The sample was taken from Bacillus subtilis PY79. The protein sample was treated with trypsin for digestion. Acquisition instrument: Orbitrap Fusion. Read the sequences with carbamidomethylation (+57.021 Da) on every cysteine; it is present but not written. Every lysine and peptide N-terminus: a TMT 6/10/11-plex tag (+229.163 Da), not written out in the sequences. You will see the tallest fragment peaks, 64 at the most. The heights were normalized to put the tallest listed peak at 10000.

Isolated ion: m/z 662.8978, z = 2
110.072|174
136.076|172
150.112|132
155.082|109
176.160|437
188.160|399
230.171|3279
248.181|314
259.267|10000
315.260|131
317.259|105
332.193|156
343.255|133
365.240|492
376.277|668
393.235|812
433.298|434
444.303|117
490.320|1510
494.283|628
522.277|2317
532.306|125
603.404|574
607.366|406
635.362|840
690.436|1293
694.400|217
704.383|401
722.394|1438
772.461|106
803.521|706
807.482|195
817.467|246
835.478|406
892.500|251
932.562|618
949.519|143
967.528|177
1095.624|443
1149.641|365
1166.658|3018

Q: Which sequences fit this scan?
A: YEISIGGK
Probability: 99%

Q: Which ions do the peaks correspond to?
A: 136.076 -> Imm-Y, 230.171 -> cleaved tag, 365.240 -> a1, 376.277 -> y1, 393.235 -> b1, 433.298 -> y2, 490.320 -> y3, 494.283 -> a2, 522.277 -> b2, 603.404 -> y4, 607.366 -> a3, 635.362 -> b3, 690.436 -> y5, 694.400 -> a4, 704.383 -> b4-H2O, 722.394 -> b4, 803.521 -> y6, 807.482 -> a5, 817.467 -> b5-H2O, 835.478 -> b5, 892.500 -> b6, 932.562 -> y7, 949.519 -> b7

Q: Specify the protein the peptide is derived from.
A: Uncharacterized protein YxjI (yxjI, P94352), residues 65 to 72.

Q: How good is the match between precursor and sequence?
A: The error is +0.5 ppm relative to the theoretical m/z of 662.8975.

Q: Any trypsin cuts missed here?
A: Missed sites: 0.